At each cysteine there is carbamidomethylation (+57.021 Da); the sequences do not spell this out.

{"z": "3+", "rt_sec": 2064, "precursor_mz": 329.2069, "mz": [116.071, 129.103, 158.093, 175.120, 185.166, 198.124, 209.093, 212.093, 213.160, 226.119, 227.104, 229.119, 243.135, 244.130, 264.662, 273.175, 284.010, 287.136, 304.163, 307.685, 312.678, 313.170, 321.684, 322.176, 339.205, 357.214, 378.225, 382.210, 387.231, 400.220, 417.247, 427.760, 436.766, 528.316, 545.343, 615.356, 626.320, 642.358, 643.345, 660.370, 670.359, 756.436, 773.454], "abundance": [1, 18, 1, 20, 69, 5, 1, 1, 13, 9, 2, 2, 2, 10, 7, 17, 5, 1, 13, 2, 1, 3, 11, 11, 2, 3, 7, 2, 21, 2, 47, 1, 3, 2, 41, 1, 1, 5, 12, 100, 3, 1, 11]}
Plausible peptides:
  IVLDKLER | almost certain, 99%
Modifications: none
Explained intensity: 88%
Species: Homo sapiens
Fragment ions:
ion	m/z
y1	175.120
y2	304.163
y3	417.247
y4	545.343
y4²⁺	273.175
y5	660.370
y6	773.454
y6²⁺	387.231
y7²⁺	436.766
b2	213.160
y1-NH3	158.093
y2-NH3	287.136
y3-NH3	400.220
y4-NH3	528.316
y4-NH3²⁺	264.662
y5-H2O	642.358
y5-NH3	643.345
y5-H2O²⁺	321.684
y5-NH3²⁺	322.176
y6-H2O²⁺	378.225
y7-H2O²⁺	427.760
a2	185.166
internal-LD	229.119
internal-LE	243.135
internal-DK	244.130
internal-LDK	357.214

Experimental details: Origin (species): Homo sapiens. Proteins were cut into peptides with trypsin. MS2 fragmentation method: HCD.